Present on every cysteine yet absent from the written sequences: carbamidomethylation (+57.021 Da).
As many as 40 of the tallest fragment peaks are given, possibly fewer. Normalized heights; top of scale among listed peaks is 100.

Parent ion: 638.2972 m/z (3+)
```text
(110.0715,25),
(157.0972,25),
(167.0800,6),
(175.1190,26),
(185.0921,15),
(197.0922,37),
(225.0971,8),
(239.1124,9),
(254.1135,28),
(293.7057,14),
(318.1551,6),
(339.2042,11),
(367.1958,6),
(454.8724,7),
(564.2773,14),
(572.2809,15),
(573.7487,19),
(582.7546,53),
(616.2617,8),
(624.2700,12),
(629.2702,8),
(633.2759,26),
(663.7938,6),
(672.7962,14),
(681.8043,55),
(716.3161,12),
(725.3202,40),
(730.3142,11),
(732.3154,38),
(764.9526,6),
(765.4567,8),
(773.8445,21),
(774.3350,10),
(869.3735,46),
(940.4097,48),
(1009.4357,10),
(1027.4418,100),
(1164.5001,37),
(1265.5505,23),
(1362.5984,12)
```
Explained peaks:
ion	m/z
y1 +R	175.1190
y4 +SFY	572.2809
y5 +C	732.3154
y6 +H	869.3735
y7 +A	940.4097
y8 +S	1027.4418
y9 +H	1164.5001
y9 2+	582.7546
y10 +T	1265.5505
y10 2+	633.2759
y11 +P	1362.5984
y11 2+	681.8043
y12 2+ +S	725.3202
y13 2+ +P	773.8445
b2 +VN(-nh3)	197.0922
b3 +G	254.1135
b4 +L	367.1958
y8-H2O	1009.4357
y9-H2O 2+	573.7487
y10-H2O 2+	624.2700
y11-H2O 2+	672.7962
y12-H2O 2+	716.3161
a4	339.2042
int. PS-CO	157.0972
int. PS-H2O	167.0800
int. PS	185.0921
int. HS	225.0971
int. TH	239.1124
immonium H	110.0715
Best match: VN(-nh3)GLPSPTHSAHCSFYR (moderate, 75%); alternatively another sequence or form (very weak, 25%)
Observed mass: 1911.870 Da

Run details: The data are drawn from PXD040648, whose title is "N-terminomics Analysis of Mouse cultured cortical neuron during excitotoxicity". The sample under study is from Mus musculus. The sample: strain: C57BL/6; material: primary cortical neurons (embryonic, 7 days in vitro); medium: neurobasal medium with B27; extract: N-terminal peptide enrichment (TAILS); fraction: fraction 2. Proteins were cut into peptides with trypsin. Spectra were recorded on LTQ Orbitrap using HCD fragmentation.